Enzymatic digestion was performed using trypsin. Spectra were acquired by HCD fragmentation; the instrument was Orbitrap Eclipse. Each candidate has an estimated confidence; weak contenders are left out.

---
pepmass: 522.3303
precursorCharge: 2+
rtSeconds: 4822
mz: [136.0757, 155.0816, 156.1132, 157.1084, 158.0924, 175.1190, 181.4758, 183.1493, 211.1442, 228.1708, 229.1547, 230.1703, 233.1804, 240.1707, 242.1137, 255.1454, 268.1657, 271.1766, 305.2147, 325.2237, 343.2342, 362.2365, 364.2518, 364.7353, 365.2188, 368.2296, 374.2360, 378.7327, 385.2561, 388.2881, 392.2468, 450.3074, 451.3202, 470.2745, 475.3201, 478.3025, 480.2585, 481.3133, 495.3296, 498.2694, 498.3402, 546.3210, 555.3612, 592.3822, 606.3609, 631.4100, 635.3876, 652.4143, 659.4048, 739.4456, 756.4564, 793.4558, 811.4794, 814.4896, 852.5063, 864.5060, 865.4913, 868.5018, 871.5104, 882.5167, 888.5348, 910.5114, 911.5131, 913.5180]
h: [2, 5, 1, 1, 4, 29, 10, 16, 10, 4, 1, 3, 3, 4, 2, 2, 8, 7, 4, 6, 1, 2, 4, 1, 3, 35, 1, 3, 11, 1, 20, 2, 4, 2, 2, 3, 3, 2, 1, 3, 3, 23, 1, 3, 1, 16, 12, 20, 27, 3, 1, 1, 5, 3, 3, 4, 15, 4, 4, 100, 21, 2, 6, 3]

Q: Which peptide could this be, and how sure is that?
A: [TMTpro]-SPGLPLR
P(correct): 85%
Close rivals: [TMTpro]-SPGLPIR [15%]
The sequence fits with Ile and with Leu.

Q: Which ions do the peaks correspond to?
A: 175.1190: y1 | 385.2561: y3 | 498.3402: y4 | 555.3612: y5 | 652.4143: y6 | 392.2468: b1 | 546.3210: b3 | 659.4048: b4 | 756.4564: b5 | 157.1084: y1-H2O | 158.0924: y1-NH3 | 271.1766: y2-NH3 | 368.2296: y3-NH3 | 481.3133: y4-NH3 | 635.3876: y6-NH3 | 364.2518: a1 | 631.4100: a4 | 268.1657: int(PGL) | 365.2188: int(PGLP) | 478.3025: int(PGLPL) | 305.2147: intact tag

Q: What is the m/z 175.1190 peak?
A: The m/z 175.1190 peak is y1, meaning the last residue (R), charge 1+.

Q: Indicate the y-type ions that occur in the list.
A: y1, y3, y4, y5 and y6.

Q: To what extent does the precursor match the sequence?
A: A theoretical m/z of 522.3303 puts the error at +0.1 ppm.